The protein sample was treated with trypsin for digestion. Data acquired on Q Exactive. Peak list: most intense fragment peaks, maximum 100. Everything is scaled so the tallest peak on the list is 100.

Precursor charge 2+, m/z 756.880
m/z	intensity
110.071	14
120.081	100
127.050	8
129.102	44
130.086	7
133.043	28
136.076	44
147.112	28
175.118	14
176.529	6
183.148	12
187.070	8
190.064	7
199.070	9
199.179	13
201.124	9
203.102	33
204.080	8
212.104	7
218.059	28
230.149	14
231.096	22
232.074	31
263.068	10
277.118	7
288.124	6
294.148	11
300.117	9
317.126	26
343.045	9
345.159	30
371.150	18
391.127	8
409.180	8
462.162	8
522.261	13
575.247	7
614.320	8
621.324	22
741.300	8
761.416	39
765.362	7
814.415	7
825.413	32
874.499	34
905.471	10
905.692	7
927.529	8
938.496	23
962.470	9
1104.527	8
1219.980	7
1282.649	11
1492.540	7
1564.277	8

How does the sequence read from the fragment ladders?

In neutral form, the 2+ precursor at m/z 756.880 has a mass of 1511.745 Da.

y-ion series, C-terminus onward, starting at 19.018 (water plus a proton):
y1 147.112: +128.094 = K
y2 294.148: +147.036 = M(+15.99)
y3 409.180: +115.032 = D
y4 522.261: +113.081 = L/I
y5 621.324: +99.063 = V
y7 825.413: +204.089 = a gap consistent with F + G
y8 938.496: +113.083 = L/I
y? 1282.649: +344.153 = unidentified residues
Going from the last y ion to the whole peptide (MH+): 230.10 = a gap consistent with E + T, or M + V

b series, reading in from the N-terminus, initial value a proton (1.007):
b2 231.096: +230.089 = a gap consistent with E + T
b3 391.127: +160.031 = C(+57.02)
b4 462.162: +71.035 = A
b5 575.247: +113.085 = L/I

That gives <gap 230.089>C(+57.02)ALL<gap 204.089>VLDM(+15.99)K; these steps do not settle the rest. Mass does not tell L from I, so L stands for either.

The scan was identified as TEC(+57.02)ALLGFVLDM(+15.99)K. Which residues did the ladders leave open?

The gap of 230.089 is TE, calculated 230.090.
The gap of 204.089 is GF, calculated 204.090.
Peptide mass: 1511.736 Da (calculated).

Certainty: 90%
Marked peaks:
* 120.081 = imm(F)
* 129.102 = y1-H2O
* 130.086 = y1-NH3
* 133.043 = imm(C(cam))
* 147.112 = y1
* 203.102 = a2
* 230.149 = y2-CH4SO
* 231.096 = b2
* 277.118 = y2-NH3
* 294.148 = y2
* 345.159 = internal C(+57.02)AL
* 391.127 = b3
* 409.180 = y3
* 462.162 = b4
* 522.261 = y4
* 575.247 = b5
* 621.324 = y5
* 761.416 = y7-CH4SO
* 825.413 = y7
* 874.499 = y8-CH4SO
* 938.496 = y8
* 1282.649 = y11